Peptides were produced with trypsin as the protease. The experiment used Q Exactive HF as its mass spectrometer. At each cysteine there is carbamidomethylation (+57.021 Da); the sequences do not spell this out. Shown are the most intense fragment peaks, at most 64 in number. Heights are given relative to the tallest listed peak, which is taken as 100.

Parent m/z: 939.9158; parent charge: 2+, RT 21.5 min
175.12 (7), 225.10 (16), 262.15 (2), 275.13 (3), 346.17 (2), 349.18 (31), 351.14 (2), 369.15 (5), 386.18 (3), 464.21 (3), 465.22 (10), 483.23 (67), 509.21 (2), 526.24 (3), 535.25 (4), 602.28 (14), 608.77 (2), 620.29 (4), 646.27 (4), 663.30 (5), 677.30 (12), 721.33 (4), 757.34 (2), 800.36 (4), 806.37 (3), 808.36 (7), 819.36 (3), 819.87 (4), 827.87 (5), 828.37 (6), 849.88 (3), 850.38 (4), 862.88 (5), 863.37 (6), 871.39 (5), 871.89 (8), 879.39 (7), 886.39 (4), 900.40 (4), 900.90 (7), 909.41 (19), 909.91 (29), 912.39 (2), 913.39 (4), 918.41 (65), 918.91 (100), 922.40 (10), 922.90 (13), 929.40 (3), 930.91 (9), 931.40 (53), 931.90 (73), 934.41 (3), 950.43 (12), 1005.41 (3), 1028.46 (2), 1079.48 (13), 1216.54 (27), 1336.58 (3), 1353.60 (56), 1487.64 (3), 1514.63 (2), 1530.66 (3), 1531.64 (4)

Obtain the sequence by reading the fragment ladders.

Precursor neutral mass is 1877.817 Da (m/z 939.9158, charge state 2+).

In the y series, reading runs from the C-terminus and begins at water plus a proton (19.018):
y1 175.12: +156.10 = R
y2 262.15: +87.03 = S
y3 349.18: +87.03 = S
y4 464.21: +115.03 = D
y5 535.25: +71.04 = A
y6 721.33: +186.08 = W
y7 808.36: +87.03 = S
y8 879.39: +71.03 = A
y9 950.43: +71.04 = A
y10 1079.48: +129.05 = E
y11 1216.54: +137.06 = H
y12 1353.60: +137.06 = H
Delta (MH+ - last y): 525.22 = an unresolved gap

b series | from N-terminus | start H+ (1.007):
b2 225.10: +224.09 = a gap, perhaps H + S
b4 369.15: +144.05 = a gap, perhaps G + S
b5 526.24: +157.09 = R(+0.98)
b6 663.30: +137.06 = H
b7 800.36: +137.06 = H
b8 929.40: +129.04 = E
b(n) 1530.66: +601.26 = an unresolved gap
Mass difference, last b ion to MH+ minus H2O: 330.15 = an unresolved gap

Partial sequence: <gap 224.09><gap 144.05>R[Deamidated]HHEAASWADSSR.

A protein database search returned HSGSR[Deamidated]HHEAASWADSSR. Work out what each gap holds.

HS accounts for the 224.09 gap (calc. 224.091).
GS accounts for the 144.05 gap (calc. 144.053).
The whole peptide comes to 1877.815 Da, against 1877.817 measured.

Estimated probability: 90%
Fragment ions: 931.90 (p-NH3++ iso1) | 1353.60 (y12) | 931.40 (p-NH3++) | 349.18 (y3) | 1216.54 (y11) | 225.10 (b2) | 1079.48 (y10) | 677.30 (y12++) | 950.43 (y9) | 930.91 (p-H2O++) | 871.89 (y16++ iso1) | 879.39 (y8) | 808.36 (y7) | 175.12 (y1) | 828.37 (y15++ iso1) | 863.37 (y16-NH3++ iso1) | 871.39 (y16++) | 663.30 (b6) | 369.15 (b4) | 827.87 (y15++) | 862.88 (y16-NH3++) | 535.25 (y5) | 800.36 (b7) | 721.33 (y6) | 646.27 (b6-NH3) | 819.36 (y15-NH3++) | 929.40 (b8) | 464.21 (y4) | 1530.66 (b14) | 526.24 (b5) | 262.15 (y2) | 509.21 (b5-NH3) | 608.77 (y11++) | 351.14 (b4-H2O)